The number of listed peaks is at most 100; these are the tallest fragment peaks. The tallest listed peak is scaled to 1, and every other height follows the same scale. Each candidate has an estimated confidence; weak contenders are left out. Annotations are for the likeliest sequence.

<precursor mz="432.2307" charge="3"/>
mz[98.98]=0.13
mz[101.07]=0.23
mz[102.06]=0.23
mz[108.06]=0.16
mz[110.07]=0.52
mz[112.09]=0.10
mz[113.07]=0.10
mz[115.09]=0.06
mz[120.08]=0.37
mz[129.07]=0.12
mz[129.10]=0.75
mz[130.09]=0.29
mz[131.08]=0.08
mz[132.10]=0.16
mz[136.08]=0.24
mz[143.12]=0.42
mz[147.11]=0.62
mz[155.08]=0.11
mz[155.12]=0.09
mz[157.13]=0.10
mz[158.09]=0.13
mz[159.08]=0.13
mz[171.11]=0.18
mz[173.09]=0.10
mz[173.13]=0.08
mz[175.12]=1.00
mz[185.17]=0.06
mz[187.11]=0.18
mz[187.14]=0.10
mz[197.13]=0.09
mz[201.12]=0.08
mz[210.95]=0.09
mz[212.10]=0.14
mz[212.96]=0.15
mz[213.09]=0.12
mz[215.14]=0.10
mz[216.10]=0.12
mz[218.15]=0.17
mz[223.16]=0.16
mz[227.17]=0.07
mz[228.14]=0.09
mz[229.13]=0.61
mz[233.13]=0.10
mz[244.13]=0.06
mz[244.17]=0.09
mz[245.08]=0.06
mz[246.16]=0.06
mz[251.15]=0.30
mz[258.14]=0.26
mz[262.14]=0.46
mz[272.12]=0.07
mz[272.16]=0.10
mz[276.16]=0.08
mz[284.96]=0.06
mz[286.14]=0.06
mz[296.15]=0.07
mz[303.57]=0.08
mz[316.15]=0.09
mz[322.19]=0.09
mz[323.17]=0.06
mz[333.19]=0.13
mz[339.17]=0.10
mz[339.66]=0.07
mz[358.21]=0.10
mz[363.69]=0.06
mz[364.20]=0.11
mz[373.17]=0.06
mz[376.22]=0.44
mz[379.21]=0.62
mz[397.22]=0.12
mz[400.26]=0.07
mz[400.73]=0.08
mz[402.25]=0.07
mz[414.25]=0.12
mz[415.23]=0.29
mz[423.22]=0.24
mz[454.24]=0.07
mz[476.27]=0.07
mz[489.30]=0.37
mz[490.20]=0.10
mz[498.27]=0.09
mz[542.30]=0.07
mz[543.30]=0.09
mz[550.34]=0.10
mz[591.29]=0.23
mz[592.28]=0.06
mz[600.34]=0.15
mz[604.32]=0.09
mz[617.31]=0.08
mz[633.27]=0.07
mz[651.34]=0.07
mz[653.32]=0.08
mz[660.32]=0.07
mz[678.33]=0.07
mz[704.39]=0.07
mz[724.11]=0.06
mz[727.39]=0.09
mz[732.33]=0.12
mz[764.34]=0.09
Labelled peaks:
147.11 → y1 +K
218.15 → y2 +A
376.22 → y4 +GT
489.30 → y5 +L
704.39 → y7 +SQ
251.15 → b2 +HL
322.19 → b3 +A
379.21 → b4 +G
591.29 → b6 +PD
296.15 → b6 2+
678.33 → b7 +S
339.66 → b7 2+
129.10 → y1-H2O
130.09 → y1-NH3
201.12 → y2-NH3
358.21 → y4-H2O
600.34 → y6-NH3
660.32 → b7-H2O
223.16 → a2
272.16 → internal LGT
101.07 → Imm-Q
110.07 → Imm-H
Plausible peptides: {"HLAGPDSQLGTAK": "almost certain, 99%"}
Mods: none; Precursor mass error: +2.0 ppm; Explained intensity: 35%; Backbone bonds with an ion: 9 of 12; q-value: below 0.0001; Protein: Translation initiation factor eIF2B subunit delta (EIF2B4, Q3T058); Residues: 76-88; Species: Bos taurus

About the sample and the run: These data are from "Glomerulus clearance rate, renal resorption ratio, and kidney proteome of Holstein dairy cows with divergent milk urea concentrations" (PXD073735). Sample origin: Bos taurus. The sample: strain: German Holstein; material: kidney cortex and medulla; medium: total mixed ration, 15% crude protein. Cleaved with trypsin. Which instrument? Q Exactive HF.